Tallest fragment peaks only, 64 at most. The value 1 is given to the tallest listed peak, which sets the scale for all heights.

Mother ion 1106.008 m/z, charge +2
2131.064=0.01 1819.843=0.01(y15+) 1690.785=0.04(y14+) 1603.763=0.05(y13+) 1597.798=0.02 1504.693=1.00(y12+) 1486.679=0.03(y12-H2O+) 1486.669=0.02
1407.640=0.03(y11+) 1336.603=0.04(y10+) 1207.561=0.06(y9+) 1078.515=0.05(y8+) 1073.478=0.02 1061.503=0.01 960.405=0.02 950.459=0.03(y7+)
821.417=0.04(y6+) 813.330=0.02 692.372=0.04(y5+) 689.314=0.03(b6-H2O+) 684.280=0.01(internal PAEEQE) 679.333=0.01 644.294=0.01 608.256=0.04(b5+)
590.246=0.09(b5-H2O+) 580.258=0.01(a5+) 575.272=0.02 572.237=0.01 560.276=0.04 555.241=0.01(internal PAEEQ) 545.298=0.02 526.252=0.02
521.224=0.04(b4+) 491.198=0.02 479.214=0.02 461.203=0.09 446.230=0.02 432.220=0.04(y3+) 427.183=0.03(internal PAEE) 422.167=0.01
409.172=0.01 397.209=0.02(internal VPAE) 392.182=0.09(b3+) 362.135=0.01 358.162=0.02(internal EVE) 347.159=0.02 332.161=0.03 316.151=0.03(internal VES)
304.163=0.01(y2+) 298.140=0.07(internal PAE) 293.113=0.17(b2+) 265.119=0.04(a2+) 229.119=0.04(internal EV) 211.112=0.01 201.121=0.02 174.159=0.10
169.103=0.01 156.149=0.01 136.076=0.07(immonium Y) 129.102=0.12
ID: YEVESVPAEEQEEFIQER (confident)
Mods: none
Bonds covered: 14 of 17
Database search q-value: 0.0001
Precursor neutral mass: 2210.001 Da

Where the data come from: The protease here was trypsin.